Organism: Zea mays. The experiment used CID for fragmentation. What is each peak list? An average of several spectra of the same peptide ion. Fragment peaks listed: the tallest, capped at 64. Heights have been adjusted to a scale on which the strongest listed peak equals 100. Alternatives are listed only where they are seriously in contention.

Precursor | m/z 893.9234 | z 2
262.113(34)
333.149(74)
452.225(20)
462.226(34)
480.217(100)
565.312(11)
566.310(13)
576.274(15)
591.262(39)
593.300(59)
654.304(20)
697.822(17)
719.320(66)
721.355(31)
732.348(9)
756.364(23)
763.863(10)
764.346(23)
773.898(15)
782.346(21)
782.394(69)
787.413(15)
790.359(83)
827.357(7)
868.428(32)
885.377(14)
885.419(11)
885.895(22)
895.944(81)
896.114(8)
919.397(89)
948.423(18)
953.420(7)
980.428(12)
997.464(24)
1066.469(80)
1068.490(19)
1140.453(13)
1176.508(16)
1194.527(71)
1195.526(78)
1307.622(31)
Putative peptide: NFAFIQFEAQEDATR
Match confidence: 99%
Matched intensity: 73%
Bonds covered: 10 of 14
Stretches of unproven order: N1-F2, D12-R15
Marked peaks: b4 at 480.217; y8 at 919.397; y7 at 790.359; y9 at 1066.469; y10 iso1 at 1195.526; b3 at 333.149; y10 at 1194.527; y6 at 719.320; b5 at 593.300; y5 at 591.262; b2 at 262.113; y4 at 462.226; b7 at 868.428; b6 at 721.355; y11 at 1307.622; b8 at 997.464; y11²⁺ at 654.304; a4 at 452.225; b9 at 1068.490; y10-H2O at 1176.508; b5-NH3 at 576.274; b8-NH3 at 980.428; a5 at 565.312; precursor-NH3²⁺ at 885.419